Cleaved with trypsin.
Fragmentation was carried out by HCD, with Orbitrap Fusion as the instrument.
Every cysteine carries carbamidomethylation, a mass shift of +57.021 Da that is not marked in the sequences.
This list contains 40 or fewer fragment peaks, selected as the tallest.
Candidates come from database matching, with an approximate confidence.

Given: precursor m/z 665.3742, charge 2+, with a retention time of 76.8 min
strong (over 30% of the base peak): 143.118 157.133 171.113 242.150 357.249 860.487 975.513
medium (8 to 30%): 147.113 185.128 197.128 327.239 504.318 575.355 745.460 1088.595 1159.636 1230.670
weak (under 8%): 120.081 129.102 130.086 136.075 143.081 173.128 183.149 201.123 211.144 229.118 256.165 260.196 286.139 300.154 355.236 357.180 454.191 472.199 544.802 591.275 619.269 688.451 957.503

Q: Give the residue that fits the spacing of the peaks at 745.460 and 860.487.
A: The two peaks differ by 115.027; this matches asparagine (N) with deamidation, residue mass 115.027.

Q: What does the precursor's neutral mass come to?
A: Using (m/z − 1.00728) × 2, the mass is 1328.734 Da.

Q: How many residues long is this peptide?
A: The peptide is 13 residues long.

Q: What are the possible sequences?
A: VAAIDN(deam)GLAFPLK
Est. probability: 99%

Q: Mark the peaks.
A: 147.113 y(1), 260.196 y(2), 357.249 y(3), 504.318 y(4), 575.355 y(5), 745.460 y(7), 860.487 y(8), 975.513 y(9), 1088.595 y(10), 544.802 y(10)(2+), 1159.636 y(11), 1230.670 y(12), 171.113 b(2), 242.150 b(3), 355.236 b(4), 129.102 y(1)-18, 130.086 y(1)-17, 957.503 y(9)-18, 143.118 a(2), 327.239 a(4), 143.081 internal AA, 157.133 internal AI-28, 183.149 internal PL-28, 185.128 internal AI, 201.123 internal ID-28, 211.144 internal PL, 229.118 internal ID, 256.165 internal AAI, 286.139 internal N(deam)GL, 300.154 internal AID, 357.180 internal N(deam)GLA, 120.081 immonium F